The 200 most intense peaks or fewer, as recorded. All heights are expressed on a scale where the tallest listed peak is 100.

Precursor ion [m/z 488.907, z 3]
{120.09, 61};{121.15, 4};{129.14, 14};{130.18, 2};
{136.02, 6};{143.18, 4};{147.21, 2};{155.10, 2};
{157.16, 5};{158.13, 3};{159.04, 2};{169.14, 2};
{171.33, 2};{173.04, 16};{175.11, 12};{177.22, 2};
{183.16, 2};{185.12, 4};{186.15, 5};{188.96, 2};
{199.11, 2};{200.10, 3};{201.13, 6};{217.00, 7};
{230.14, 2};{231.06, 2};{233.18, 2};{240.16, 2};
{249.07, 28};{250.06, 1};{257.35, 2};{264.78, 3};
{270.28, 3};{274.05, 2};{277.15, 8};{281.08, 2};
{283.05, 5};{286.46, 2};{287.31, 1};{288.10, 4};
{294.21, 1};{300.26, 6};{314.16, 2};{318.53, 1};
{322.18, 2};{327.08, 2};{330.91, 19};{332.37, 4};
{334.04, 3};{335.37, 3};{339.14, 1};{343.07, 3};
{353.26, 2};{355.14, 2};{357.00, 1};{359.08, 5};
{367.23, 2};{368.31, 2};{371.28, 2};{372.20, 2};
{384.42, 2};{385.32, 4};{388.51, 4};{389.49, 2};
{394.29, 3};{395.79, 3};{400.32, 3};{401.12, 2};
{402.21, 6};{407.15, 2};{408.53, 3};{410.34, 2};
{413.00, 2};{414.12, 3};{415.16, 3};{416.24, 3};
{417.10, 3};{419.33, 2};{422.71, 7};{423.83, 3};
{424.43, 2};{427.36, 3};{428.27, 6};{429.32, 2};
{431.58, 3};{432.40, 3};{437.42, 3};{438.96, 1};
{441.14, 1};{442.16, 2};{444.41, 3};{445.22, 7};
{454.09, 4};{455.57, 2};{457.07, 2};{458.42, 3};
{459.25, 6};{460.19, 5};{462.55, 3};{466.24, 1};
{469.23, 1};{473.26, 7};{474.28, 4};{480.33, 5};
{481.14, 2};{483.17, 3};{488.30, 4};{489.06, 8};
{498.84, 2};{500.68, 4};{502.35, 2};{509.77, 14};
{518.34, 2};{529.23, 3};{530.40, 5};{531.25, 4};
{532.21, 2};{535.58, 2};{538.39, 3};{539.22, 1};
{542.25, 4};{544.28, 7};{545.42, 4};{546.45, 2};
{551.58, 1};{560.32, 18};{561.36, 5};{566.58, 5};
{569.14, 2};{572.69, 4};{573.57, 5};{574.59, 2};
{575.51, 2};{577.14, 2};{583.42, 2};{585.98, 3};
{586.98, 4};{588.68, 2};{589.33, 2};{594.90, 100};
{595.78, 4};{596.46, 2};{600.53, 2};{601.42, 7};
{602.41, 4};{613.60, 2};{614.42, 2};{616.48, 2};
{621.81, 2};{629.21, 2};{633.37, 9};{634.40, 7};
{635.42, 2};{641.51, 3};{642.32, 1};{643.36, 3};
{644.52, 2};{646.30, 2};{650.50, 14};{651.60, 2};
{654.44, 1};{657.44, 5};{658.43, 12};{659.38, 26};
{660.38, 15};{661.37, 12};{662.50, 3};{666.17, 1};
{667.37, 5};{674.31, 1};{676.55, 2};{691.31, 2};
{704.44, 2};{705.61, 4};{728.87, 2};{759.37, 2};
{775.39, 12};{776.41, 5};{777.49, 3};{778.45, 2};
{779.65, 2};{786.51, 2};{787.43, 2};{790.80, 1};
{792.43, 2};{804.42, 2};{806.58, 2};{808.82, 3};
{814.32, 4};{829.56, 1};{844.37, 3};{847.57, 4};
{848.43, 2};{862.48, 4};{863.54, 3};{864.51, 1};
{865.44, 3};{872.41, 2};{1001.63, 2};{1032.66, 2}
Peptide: FEGLENDVETRR - 99%
PTMs: none
Chemical formula: C61H97N19O23
Monoisotopic mass: 1463.7005 Da
Share of listed intensity explained: 34%
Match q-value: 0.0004
Protein match: Methylenetetrahydrofolate reductase (Mchl_1881, B7KV73)
Residues: 240-251
Peak labels: Imm-F (120.09), y_1 (175.11), a_2 (249.07), b_2 (277.15), y_5++ (330.91), y_8++ (509.77), y_10++ (594.90), y_11-H2O++ (650.50), y_11++ (659.38), y_5 (660.38), y_6 (775.39), y_6 M+1 (776.41)

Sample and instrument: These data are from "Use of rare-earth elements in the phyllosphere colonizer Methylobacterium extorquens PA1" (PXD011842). The material is from Methylorubrum extorquens PA1. Proteins were subjected to digestion with trypsin. The fragmentation method was HCD, and the measurements were made on Orbitrap Fusion. Fragments were measured at unit resolution, so match them within 0.5 m/z.